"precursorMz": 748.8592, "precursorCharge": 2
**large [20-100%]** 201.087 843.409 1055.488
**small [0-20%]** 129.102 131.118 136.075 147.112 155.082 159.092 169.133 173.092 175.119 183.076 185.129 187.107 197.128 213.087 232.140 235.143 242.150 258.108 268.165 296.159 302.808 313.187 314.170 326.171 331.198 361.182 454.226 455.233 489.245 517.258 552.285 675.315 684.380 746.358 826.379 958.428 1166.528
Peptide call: EALQPDPAWQEGR - 0.99
Elemental formula: C65H97N19O22; Calculated mass: 1495.7056 Da; Matched intensity: 77%; Backbone bonds with an ion: 11 of 12; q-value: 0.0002; Protein: Insulinase (Peptidase family M16) (PMI2840, B4EZ80); Position in protein: 25-37; Taxon: Proteus mirabilis; Measured neutral mass: 1495.704 Da; Peptide ends: one end was not made by the enzyme
Annotation: immonium W = 159.09, a(2) = 173.09, y(1) = 175.12, b(2)-18 = 183.08, AL internal = 185.13, b(2) = 201.09, PD internal = 213.09, y(2) = 232.14, LQ internal = 242.15, QE internal = 258.11, b(3)-18 = 296.16, ALQ internal = 313.19, b(3) = 314.17, y(3) = 361.18, LQPD internal = 454.23, y(4) = 489.25, y(5) = 675.32, y(6) = 746.36, y(7)-17 = 826.38, y(7) = 843.41, y(8) = 958.43, y(9) = 1055.49, y(10)-17 = 1166.53

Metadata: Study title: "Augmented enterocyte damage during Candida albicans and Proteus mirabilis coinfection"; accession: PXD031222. The study covers Candida albicans and Proteus mirabilis HI4320. Sample details: strain: HI4320; medium: KBM cell culture medium; treatment: none (unconditioned medium); time: 5 h. Peptides were produced with trypsin as the protease. Data were collected on Q Exactive HF.